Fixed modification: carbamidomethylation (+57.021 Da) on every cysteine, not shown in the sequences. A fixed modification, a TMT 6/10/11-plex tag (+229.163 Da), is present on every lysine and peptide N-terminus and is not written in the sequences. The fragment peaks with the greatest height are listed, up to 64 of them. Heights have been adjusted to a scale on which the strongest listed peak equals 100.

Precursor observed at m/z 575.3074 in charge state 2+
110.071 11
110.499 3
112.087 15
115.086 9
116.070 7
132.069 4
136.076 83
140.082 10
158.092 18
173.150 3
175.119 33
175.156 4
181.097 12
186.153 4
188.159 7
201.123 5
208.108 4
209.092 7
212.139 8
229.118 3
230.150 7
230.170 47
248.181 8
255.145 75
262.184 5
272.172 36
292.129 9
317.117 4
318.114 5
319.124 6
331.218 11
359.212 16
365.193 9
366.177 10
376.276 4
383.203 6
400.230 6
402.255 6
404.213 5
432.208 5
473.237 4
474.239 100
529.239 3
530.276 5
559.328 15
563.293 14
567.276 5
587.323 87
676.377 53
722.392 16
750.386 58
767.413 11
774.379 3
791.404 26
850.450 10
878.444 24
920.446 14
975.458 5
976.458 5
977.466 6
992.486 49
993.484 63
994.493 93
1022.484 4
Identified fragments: 175.119 y1+ +R | 272.172 y2+ +P | 400.230 y3+ +Q | 563.293 y4+ +Y | 676.377 y5+ +I | 791.404 y6+ +D | 359.212 b1+ +E | 474.239 b2+ +D | 587.323 b3+ +I | 750.386 b4+ +Y | 878.444 b5+ +Q | 158.092 y1-NH3+ | 255.145 y2-NH3+ | 383.203 y3-NH3+ | 774.379 y6-NH3+ | 331.218 a1+ | 559.328 a3+ | 722.392 a4+ | 850.450 a5+ | 201.123 int. DI-CO | 229.118 int. DI | 292.129 int. YQ | 112.087 immonium R-NH3 | 136.076 immonium Y | 230.170 whole tag
Matches:
- EDIYQPR | secure
Intensity explained: 64%; Bond coverage: 6 of 6; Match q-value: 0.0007; Protein match: Alpha-2-macroglobulin (A2M, Q7SIH1); Protein positions: 1231-1237; Taxon: Bos taurus; Measured neutral mass: 1148.600 Da; Order not fixed by the main ion series: none

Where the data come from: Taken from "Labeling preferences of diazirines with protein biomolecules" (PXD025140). Derived from Homo sapiens. Recorded for this sample: strain: SK-N-SH; material: cells; extract: streptavidin enrichment of probe-labelled proteins, tryptic peptides; fraction: fraction 1. Proteins were subjected to digestion with trypsin. Spectra from Orbitrap Fusion, fragmentation method HCD.